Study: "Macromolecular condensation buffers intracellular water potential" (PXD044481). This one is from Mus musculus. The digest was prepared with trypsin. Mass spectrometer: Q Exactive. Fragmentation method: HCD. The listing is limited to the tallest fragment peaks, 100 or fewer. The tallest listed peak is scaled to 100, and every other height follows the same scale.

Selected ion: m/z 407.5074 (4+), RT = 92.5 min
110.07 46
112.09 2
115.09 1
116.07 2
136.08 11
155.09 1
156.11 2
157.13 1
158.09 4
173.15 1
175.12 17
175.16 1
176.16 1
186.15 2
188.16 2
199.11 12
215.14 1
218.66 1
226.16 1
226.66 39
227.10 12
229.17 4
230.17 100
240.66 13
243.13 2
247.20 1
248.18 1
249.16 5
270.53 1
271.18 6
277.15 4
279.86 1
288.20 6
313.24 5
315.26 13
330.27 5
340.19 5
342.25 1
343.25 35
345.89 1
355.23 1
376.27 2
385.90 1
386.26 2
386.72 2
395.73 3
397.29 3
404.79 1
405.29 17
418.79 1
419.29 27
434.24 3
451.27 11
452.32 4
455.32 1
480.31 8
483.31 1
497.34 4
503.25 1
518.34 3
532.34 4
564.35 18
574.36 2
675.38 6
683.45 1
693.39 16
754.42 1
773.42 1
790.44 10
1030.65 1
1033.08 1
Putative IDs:
#1 [+229.1629]-LHK[+229.1629]PELYLR - 0.99
Monoisotopic mass: 1626.0023 Da; Error: -1.1 ppm; Share of listed intensity explained: 78%; Bonds covered: 8 of 8; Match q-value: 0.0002; Observed mass: 1626.000 Da; Order not fixed by the main ion series: none
Peak identities:
m/z 175.12: y1
m/z 288.20: y2
m/z 451.27: y3
m/z 564.35: y4
m/z 693.39: y5
m/z 790.44: y6
m/z 395.73: y6(2+)
m/z 574.36: y7(2+)
m/z 343.25: b1
m/z 480.31: b2
m/z 240.66: b2(2+)
m/z 419.29: b3(2+)
m/z 279.86: b3(3+)
m/z 532.34: b5(2+)
m/z 355.23: b5(3+)
m/z 158.09: y1-NH3
m/z 271.18: y2-NH3
m/z 434.24: y3-NH3
m/z 675.38: y5-H2O
m/z 773.42: y6-NH3
m/z 386.72: y6-H2O(2+)
m/z 315.26: a1
m/z 452.32: a2
m/z 199.11: internal-PE-CO
m/z 215.14: internal-EL-CO
m/z 227.10: internal-PE
m/z 243.13: internal-EL
m/z 249.16: internal-LY-CO
m/z 277.15: internal-LY
m/z 340.19: internal-PEL
m/z 455.32: internal-K[+229.1629]P
m/z 503.25: internal-PELY
m/z 110.07: H immonium
m/z 112.09: R-NH3 immonium
m/z 136.08: Y immonium
m/z 230.17: tag ion